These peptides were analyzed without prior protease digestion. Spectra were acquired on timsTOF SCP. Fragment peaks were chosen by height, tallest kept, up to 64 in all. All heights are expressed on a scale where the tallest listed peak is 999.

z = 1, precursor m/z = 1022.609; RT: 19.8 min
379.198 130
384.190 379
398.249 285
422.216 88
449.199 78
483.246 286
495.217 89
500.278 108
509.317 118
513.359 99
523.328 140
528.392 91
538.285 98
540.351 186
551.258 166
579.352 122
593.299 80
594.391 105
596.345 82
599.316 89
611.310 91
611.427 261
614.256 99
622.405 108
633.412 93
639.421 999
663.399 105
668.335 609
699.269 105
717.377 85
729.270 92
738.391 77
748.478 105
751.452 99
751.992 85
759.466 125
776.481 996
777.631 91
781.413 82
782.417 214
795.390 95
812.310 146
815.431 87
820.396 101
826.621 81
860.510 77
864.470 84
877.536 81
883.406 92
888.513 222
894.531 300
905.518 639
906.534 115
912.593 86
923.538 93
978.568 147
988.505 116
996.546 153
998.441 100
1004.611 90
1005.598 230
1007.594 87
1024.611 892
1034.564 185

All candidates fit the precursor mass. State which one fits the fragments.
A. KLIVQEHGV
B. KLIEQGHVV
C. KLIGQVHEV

C

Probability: 0.99
Fragment annotation: y3+ (384.19); y4+ (483.25); y5+ (611.31); y6+ (668.34); y7+ (781.41); y8+ (894.53); b5+ (540.35); b6+ (639.42); b7+ (776.48); b8+ (905.52); y5-H2O+ (593.30); b5-NH3+ (523.33); b6-NH3+ (622.41); b7-NH3+ (759.47); b8-NH3+ (888.51); a6+ (611.43); a7+ (748.48); a8+ (877.54); precursor-H2O+ (1004.61); precursor-NH3+ (1005.60); internal GQVH (422.22); b8+ iso1 (906.53)